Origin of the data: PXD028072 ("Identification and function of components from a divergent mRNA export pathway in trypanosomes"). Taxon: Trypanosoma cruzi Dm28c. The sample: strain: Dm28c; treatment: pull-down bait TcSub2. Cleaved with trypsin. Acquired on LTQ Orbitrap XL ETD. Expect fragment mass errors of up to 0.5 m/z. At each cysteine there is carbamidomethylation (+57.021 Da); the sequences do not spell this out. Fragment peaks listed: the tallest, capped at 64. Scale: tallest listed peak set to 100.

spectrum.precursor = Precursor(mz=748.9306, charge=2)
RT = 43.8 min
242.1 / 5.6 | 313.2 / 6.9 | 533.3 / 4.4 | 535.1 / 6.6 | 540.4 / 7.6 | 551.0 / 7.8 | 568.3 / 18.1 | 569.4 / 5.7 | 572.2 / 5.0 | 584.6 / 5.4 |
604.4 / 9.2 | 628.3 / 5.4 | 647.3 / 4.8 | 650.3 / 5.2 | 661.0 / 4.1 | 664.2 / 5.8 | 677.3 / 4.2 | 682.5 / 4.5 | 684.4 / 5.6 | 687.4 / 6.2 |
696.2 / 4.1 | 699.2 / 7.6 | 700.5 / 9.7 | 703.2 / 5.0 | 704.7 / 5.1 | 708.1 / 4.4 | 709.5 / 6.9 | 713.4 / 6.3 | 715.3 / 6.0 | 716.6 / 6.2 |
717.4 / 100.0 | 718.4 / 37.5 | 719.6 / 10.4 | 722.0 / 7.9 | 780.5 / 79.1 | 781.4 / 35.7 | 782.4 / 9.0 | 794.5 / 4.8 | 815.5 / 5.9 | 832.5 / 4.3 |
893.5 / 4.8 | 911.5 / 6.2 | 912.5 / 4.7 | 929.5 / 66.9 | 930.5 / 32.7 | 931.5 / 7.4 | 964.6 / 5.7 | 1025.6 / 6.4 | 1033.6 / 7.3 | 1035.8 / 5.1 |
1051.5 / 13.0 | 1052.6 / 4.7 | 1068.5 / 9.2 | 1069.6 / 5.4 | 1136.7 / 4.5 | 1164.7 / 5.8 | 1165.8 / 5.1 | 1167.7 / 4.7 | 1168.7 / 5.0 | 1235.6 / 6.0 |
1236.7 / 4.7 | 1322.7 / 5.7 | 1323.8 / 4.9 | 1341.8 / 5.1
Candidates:
1) AVAAVRPDLASIASR, high, 99%
Molecular formula: C64H113N21O20 | Calculated mass: 1495.8471 Da | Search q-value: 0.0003 | Stretches of unproven order: V2-A3, V5-R6
Ions assigned:
m/z 717.4: y7
m/z 780.5: b8
m/z 929.5: y9
m/z 718.4: y7 M+1
m/z 781.4: b8 M+1
m/z 930.5: y9 M+1
m/z 568.3: b6
m/z 1051.5: b11
m/z 700.5: y7-NH3
m/z 1068.5: y10-NH3
m/z 604.4: y6
m/z 540.4: a6
m/z 1033.6: b11-H2O
m/z 313.2: b4
m/z 713.4: y14++
m/z 911.5: y9-H2O
m/z 1235.6: b13
m/z 815.5: y8-NH3
m/z 1164.7: b12
m/z 569.4: b6 M+1
m/z 964.6: b10
m/z 1322.7: b14
m/z 242.1: b3
m/z 1069.6: y10-NH3 M+1
m/z 1165.8: b12 M+1
m/z 1323.8: b14 M+1
m/z 893.5: b9
m/z 647.3: b7-H2O
m/z 1236.7: b13 M+1
m/z 1167.7: y11-NH3
m/z 1052.6: b11 M+1
m/z 533.3: y5
m/z 832.5: y8